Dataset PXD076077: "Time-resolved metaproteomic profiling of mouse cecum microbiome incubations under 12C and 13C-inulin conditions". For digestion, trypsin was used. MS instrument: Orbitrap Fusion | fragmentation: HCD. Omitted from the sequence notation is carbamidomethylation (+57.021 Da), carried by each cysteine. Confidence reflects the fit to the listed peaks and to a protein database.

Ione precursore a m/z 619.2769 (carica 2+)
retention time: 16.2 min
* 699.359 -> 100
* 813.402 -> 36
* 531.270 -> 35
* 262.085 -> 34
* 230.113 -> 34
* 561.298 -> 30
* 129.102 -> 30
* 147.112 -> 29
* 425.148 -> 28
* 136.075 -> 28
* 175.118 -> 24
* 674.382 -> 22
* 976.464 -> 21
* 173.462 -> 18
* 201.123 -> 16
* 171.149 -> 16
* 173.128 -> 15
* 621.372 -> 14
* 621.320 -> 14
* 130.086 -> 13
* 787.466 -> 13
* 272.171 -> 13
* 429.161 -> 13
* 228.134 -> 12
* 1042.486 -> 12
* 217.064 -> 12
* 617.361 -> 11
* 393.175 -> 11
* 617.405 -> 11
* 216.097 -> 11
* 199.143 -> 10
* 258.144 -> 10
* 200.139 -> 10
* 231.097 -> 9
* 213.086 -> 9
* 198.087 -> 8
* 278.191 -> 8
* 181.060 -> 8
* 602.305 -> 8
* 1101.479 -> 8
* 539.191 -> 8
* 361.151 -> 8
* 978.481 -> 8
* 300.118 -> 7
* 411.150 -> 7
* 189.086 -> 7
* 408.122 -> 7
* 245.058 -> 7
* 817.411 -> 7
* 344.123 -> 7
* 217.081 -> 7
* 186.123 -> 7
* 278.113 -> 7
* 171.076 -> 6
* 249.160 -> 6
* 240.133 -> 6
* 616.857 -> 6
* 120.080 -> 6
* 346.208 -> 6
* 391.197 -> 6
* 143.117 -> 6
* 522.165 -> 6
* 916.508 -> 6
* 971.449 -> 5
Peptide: M[Oxidation]NYNPAPQMR (99%)
PTMs: oxidation on M1
Elemental formula: C51H80N16O16S2
Matched intensity: 39%
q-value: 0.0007
Observed mass: 1236.539 Da
Order taken from the database: M1-N2, P7-M9
Peak assignments: 136.08 -> Imm-Y, 175.12 -> y1, 198.09 -> b2-64, 245.06 -> b2-17, 262.09 -> b2, 361.15 -> b3-64, 408.12 -> b3-17, 425.15 -> b3, 522.17 -> b4-17, 531.27 -> y4, 539.19 -> b4, 602.31 -> y5, 699.36 -> y6, 813.40 -> y7, 976.46 -> y8